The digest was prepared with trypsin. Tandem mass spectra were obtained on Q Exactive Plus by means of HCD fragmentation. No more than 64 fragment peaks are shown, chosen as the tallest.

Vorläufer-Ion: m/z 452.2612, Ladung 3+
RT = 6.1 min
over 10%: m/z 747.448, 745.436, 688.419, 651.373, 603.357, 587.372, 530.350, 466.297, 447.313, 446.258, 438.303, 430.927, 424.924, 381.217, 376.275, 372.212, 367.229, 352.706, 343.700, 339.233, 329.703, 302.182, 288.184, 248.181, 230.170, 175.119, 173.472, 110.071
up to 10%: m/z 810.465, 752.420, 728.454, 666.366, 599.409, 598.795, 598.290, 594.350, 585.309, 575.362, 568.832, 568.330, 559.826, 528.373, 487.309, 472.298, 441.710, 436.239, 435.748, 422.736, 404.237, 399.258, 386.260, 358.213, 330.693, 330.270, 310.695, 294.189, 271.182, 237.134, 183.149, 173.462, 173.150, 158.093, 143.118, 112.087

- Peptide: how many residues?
  The peptide has 8 residues.

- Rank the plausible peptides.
  1. [TMT6plex]-HVHTGM[Oxidation]AK[TMT6plex], very high, 99%

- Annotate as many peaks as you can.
  110.071 -> imm. H; 367.229 -> b1; 466.297 -> b2; 230.170 -> whole tag; 587.372 -> y4-CH4SO; 447.313 -> y2; 688.419 -> y5-CH4SO; 376.275 -> y1; 302.182 -> b3^2; 438.303 -> a2; 530.350 -> y3-CH4SO; 603.357 -> b3; 381.217 -> b5^2; 343.700 -> b4-H2O^2; 339.233 -> a1; 430.927 -> prec-CH4SO^3; 352.706 -> b4^2; 651.373 -> y4; 446.258 -> prec-H2O^3; 372.212 -> b5-H2O^2; 752.420 -> y5; 575.362 -> a3; 594.350 -> y3; 237.134 -> internal VH; 436.239 -> y6-H2O^2

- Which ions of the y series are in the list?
  y1, y2, y3, y4 and y5.

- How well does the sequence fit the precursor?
  Calculated m/z: 452.2604; error: +1.8 ppm.

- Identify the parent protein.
  60S ribosomal protein L4-like protein (CTHT_0061540, G0SFC3, Chaetomium thermophilum), residues 38 to 45.